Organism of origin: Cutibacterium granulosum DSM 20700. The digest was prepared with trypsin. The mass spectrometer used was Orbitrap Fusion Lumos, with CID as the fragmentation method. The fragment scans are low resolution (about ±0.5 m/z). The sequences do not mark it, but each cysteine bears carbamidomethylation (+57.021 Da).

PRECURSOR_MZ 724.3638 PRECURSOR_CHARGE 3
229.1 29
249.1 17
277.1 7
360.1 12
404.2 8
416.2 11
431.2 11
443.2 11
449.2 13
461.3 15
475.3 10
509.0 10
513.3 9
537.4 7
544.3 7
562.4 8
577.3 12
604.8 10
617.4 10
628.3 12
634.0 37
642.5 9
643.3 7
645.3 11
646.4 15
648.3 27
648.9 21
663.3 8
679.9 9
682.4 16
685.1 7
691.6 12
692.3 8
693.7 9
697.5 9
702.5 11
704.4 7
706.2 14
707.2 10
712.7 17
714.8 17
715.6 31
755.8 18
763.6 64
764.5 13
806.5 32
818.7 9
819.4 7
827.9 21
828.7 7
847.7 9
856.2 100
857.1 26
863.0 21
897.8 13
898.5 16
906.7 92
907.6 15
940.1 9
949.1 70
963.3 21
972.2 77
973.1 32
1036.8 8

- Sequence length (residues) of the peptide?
  Peptide length = 20 residues.

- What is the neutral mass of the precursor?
  2170.070 Da, calculated as (m/z − 1.00728) × 3.

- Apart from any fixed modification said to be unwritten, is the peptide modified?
  None.

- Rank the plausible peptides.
  VEMTGQSGDLHTLMVRPGSR
Probability correct: 99%

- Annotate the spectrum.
  229.1: b2; 360.1: b3; 416.2: y4; 443.2: b4-H2O; 461.3: b4; 577.3: y10++; 604.8: y17+++; 628.3: b6-H2O; 634.0: y11++; 646.4: b6; 691.6: y12++ or y19+++; 763.6: y14++; 827.9: y15++; 856.2: y16++; 906.7: y17++; 972.2: y18++; 1036.8: y19++

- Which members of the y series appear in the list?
  y4, y10, y11, y14, y15, y16, y17, y18 and y19.

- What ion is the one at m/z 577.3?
  The identity of the m/z 577.3 peak is y10++: the last 10 residues (HTLMVRPGSR), charge 2+.

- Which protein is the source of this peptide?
  TIGR03085 family protein (H641_01783, U1FEH4), residues 152 to 171.